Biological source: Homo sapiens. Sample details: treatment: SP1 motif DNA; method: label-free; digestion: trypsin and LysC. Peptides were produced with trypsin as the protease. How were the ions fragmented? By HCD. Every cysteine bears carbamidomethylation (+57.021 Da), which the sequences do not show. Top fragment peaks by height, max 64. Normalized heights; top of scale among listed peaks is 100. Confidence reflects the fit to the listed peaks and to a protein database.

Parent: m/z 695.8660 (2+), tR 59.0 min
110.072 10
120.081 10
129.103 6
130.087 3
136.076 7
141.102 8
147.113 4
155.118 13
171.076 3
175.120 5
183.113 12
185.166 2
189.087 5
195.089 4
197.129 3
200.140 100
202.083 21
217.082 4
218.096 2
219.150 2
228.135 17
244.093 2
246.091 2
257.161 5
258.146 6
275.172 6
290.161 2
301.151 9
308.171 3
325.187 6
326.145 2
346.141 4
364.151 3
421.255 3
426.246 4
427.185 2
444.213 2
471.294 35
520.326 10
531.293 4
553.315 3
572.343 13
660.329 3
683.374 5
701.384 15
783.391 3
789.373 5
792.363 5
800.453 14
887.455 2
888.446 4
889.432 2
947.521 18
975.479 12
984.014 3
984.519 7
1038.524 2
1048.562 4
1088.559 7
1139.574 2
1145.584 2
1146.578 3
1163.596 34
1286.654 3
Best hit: NIN[Deamidated]TFVETPVQK (0.99)
Mods: deamidation on N3; Molecular formula: C62H99N15O21; Bonds covered: 9 of 11; Protein match: Proliferation marker protein Ki-67 (MKI67, P46013); Neutral mass: 1389.717 Da
Annotation:
120.08	Imm-F
129.10	y1-H2O
130.09	y1-NH3
147.11	y1
189.09	int(N[Deamidated]T-CO)
197.13	int(PV)
200.14	a2
217.08	int(N[Deamidated]T)
228.14	b2
257.16	y2-H2O
258.15	y2-NH3
275.17	y2
325.19	int(PVQ)
346.14	int(N[Deamidated]TF-H2O)
364.15	int(N[Deamidated]TF)
427.19	b4-NH3
444.21	b4
471.29	y4
572.34	y5
683.37	y6-H2O
701.38	y6
800.45	y7
947.52	y8
1048.56	y9
1145.58	y10-H2O
1146.58	y10-NH3
1163.60	y10